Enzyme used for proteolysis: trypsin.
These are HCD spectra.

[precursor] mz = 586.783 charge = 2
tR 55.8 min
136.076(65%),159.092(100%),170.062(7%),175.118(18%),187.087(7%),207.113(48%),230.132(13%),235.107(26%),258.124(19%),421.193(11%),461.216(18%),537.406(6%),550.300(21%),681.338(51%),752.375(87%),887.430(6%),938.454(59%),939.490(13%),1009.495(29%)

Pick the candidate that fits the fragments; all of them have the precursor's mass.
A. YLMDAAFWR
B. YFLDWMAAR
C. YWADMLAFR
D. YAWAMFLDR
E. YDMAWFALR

Candidate D, YAWAMFLDR. Matched ions (b and y): 2 for A, 2 for B, 4 for C, 7 for D and 2 for E.

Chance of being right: 0.99
Fragment matches: Imm-Y (136.076) | Imm-W (159.092) | y1 (175.118) | a2 (207.113) | b2 (235.107) | int. AW (258.124) | y7-NH3^2+ (461.216) | y4 (550.300) | y5 (681.338) | y6 (752.375) | y7 (938.454) | y8 (1009.495)